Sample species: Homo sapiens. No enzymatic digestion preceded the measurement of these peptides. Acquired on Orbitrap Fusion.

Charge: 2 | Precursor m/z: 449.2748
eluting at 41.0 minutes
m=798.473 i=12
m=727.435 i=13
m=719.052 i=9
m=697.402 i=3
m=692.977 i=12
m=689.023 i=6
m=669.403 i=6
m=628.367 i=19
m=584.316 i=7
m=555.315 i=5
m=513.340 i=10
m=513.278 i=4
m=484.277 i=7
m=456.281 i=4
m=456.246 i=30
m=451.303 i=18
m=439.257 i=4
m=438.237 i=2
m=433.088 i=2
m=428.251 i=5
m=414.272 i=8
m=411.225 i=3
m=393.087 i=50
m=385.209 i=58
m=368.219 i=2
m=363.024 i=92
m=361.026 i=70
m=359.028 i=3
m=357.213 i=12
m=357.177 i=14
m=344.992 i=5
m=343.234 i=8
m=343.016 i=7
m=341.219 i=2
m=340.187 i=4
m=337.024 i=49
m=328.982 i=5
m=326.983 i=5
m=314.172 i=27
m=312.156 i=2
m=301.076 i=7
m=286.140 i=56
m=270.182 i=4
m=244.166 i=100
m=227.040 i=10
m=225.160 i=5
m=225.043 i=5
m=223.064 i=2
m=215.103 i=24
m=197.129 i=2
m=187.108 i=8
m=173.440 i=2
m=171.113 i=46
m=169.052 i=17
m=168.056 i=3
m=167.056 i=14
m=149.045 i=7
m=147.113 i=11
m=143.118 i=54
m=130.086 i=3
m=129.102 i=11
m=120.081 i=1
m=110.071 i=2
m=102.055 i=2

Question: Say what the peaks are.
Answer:
147.113  y1 +K
244.166  y2 +P
343.234  y3 +V
414.272  y4 +A
513.340  y5 +V
628.367  y6 +D
727.435  y7 +V
798.473  y8 +A
171.113  b2 +VA
270.182  b3 +V
385.209  b4 +D
484.277  b5 +V
555.315  b6 +A
129.102  y1-H2O
130.086  y1-NH3
143.118  a2
357.213  a4
456.281  a5
286.140  AVD internal
314.172  VDV internal

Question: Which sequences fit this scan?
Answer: VAVDVAVPK, very strong

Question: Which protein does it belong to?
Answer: Hydroxyacylglutathione hydrolase-like protein (HAGHL, Q6PII5), residues 26 to 34.

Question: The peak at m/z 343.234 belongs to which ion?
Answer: m/z 343.234 = y3; the last 3 residues (VPK), charge 1+.

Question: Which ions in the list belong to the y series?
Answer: y1, y2, y3, y4, y5, y6, y7 and y8.